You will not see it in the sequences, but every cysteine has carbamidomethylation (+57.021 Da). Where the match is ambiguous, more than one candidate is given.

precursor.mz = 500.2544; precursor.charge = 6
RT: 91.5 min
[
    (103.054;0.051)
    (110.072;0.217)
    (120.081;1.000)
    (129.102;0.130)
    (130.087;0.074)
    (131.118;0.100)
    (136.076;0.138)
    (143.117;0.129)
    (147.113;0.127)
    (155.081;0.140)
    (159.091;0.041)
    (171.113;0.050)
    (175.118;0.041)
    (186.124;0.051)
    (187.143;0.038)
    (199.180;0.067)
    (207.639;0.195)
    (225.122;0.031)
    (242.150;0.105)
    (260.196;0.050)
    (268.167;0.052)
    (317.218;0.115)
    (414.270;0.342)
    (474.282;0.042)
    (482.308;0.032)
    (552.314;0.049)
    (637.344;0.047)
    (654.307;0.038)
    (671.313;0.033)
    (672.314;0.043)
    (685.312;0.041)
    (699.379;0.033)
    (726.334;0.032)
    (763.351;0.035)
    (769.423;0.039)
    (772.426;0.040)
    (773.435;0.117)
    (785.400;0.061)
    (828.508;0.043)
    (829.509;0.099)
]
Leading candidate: LQNVGVHVTHHHVEDGFHGTFSFPGLK - 60%
Measured neutral mass: 2995.483 Da
Fragment ions: y1 (147.113) | y2 (260.196) | y3 (317.218) | y4 (414.270) | y4++ (207.639) | b2 (242.150) | y1-H2O (129.102) | y1-NH3 (130.087) | b2-NH3 (225.122) | b14-H2O++ (785.400) | internal GL-CO (143.117) | internal PG (155.081) | internal GL (171.113) | internal PGL (268.167) | H immonium (110.072) | F immonium (120.081)

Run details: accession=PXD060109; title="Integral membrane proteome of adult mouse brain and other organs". Species of origin: Mus musculus. Sample conditions: genotype: wild type; material: intestine; extract: integral membrane fraction (carbonate-extracted); time: adult. Digestion of the proteins employed trypsin.